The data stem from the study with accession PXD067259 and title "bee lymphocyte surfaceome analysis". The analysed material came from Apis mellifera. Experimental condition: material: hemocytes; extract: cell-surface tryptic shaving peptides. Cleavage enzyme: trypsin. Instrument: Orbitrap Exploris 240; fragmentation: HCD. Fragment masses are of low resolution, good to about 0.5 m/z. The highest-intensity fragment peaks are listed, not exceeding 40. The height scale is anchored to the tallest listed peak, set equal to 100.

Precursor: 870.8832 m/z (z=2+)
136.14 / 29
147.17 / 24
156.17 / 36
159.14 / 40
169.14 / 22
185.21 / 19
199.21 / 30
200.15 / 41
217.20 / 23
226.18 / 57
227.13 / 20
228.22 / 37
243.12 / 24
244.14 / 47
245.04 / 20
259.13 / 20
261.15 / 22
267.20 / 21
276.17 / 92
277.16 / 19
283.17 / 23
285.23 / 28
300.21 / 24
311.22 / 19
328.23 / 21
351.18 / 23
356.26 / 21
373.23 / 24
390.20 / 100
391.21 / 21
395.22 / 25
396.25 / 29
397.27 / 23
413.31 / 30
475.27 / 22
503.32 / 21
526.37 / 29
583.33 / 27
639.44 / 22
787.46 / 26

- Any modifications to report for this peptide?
  No, nothing to report.

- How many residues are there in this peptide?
  16 residues long.

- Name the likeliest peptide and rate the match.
  * ENFSGTGNFGFGIQEH (confidence 99%)

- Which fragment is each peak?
  226.18 is b2-H2O | 244.14 is b2 | 156.17 is y1 | 413.31 is y3 | 526.37 is y4 | 396.25 is y3-NH3 | 285.23 is y2 | 583.33 is y5 | 787.46 is y7 | 395.22 is y3-H2O | 373.23 is b3-H2O | 391.21 is b3 | 267.20 is y2-H2O

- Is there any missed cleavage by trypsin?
  The peptide contains none.

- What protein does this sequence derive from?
  60S ribosomal protein L11 (LOC726171, A0A7M7GKE3), residues 117 to 132.

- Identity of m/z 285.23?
  m/z 285.23 = y2; the last 2 residues (EH), charge 1+.

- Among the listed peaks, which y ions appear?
  y1, y2, y3, y4, y5 and y7.